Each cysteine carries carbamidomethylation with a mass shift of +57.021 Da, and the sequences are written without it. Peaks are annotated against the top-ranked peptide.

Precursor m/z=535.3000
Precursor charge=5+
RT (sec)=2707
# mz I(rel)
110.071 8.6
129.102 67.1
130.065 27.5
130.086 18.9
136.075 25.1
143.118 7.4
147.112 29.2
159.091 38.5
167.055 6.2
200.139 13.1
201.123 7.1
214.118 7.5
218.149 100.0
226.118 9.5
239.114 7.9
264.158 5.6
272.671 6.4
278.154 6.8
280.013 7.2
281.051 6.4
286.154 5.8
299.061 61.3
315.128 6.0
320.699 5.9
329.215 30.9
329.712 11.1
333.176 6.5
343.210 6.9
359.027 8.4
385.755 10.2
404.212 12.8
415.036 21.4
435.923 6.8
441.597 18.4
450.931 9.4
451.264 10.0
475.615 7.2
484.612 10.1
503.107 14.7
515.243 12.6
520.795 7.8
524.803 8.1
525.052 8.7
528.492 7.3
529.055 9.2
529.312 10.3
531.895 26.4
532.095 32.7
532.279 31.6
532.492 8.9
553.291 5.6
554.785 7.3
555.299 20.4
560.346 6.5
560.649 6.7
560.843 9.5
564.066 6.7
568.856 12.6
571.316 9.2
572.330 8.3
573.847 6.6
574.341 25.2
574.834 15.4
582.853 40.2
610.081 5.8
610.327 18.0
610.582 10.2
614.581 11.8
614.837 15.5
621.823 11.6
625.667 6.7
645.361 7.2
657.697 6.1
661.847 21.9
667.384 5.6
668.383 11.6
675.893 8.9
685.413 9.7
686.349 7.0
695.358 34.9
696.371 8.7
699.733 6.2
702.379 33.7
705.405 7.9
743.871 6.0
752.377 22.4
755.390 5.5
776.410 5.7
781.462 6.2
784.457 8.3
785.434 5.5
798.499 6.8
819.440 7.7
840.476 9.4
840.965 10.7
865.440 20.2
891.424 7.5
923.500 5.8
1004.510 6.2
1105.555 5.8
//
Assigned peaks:
y1	147.112
y2	218.149
y3	333.176
y4	404.212
y6	645.361
y7	702.379
y8	865.440
y10^2	554.785
y12^2	661.847
y16^3	625.667
b4	572.330
b5	685.413
b5^2	343.210
b6	798.499
b9^2	582.853
b10^2	675.893
b10^3	450.931
b11^3	484.612
b13^2	840.476
b13^3	560.649
b15^3	657.697
y1-H2O	129.102
y1-NH3	130.086
y2-H2O	200.139
y2-NH3	201.123
y5-NH3	515.243
b4-NH3	555.299
b4-NH3^2	278.154
b5-NH3	668.383
b9-H2O^2	573.847
b9-NH3^2	574.341
b10-NH3^2	667.384
precursor-NH3^5	531.895
int TH	239.114
int QAD	315.128
int KTHW	553.291
Imm-H	110.071
Imm-Y	136.075
Imm-W	159.091
b10^3 M+1	451.264
precursor-NH3^5 M+1	532.095
Top candidate: KRTWLLKTHWTLDKYGIQADAK
Confidence: high
Molecular formula: C124H194N34O32 | Matched intensity: 52% | Cleavages seen: 15 of 21 | Taxon: Homo sapiens | Order not shown by the fragments: K1-W4, K7-H9, I17-Q18

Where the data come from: Sample source (organism): Homo sapiens. Peptides were produced with trypsin as the protease. Fragmentation mode: HCD.